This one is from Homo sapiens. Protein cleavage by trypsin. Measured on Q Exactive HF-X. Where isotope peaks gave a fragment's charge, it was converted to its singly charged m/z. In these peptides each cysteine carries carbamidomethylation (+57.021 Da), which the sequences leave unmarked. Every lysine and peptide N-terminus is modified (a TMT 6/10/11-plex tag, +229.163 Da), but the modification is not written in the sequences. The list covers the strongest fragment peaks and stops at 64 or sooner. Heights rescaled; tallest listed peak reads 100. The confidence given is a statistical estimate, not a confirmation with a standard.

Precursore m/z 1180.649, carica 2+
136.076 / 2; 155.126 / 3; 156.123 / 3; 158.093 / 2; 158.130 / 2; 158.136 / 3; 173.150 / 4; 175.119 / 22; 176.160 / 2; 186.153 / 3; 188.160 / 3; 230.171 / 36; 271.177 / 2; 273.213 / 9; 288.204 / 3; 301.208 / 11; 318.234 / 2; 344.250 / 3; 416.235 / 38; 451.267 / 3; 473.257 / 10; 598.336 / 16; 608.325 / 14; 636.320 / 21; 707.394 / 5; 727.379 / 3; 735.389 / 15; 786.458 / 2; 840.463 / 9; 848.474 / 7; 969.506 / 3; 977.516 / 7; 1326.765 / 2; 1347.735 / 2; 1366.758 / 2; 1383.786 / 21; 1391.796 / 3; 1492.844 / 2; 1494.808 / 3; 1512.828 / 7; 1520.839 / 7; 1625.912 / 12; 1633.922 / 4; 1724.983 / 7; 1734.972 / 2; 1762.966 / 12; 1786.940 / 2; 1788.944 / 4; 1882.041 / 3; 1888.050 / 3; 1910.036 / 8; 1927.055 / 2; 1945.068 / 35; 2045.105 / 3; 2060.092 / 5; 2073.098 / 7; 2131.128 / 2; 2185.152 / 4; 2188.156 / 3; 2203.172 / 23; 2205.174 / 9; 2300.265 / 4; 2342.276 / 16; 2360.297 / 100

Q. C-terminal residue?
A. Arginine, written R.

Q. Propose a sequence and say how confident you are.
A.
1. ADGYVLEGKELEFYLR 99%

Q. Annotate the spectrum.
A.
* 136.076 = imm Y
* 158.093 = y1-NH3
* 175.119 = y1
* 230.171 = cleaved tag
* 271.177 = y2-NH3
* 273.213 = a1
* 288.204 = y2
* 301.208 = b1
* 416.235 = b2
* 451.267 = y3
* 473.257 = b3
* 598.336 = y4
* 608.325 = a4
* 636.320 = b4
* 707.394 = a5
* 727.379 = y5
* 735.389 = b5
* 840.463 = y6
* 848.474 = b6
* 969.506 = y7
* 977.516 = b7
* 1326.765 = y8
* 1366.758 = y9-NH3
* 1383.786 = y9
* 1391.796 = b9
* 1492.844 = a10
* 1494.808 = y10-H2O
* 1512.828 = y10
* 1520.839 = b10
* 1625.912 = y11
* 1633.922 = b11
* 1724.983 = y12
* 1734.972 = a12
* 1762.966 = b12
* 1882.041 = a13
* 1888.050 = y13
* 1910.036 = b13
* 1927.055 = y14-H2O
* 1945.068 = y14
* 2045.105 = a14
* 2060.092 = y15
* 2073.098 = b14
* 2360.297 = parent

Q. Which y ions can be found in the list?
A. y1, y2, y3, y4, y5, y6, y7, y8, y9, y10, y11, y12, y13, y14 and y15.

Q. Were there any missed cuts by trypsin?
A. Yes; the enzyme missed 1, after K9.

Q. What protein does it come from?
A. Small ribosomal subunit protein eS8 (RPS8, P62241), residues 185 to 200.

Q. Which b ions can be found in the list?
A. b1, b2, b3, b4, b5, b6, b7, b9, b10, b11, b12, b13 and b14.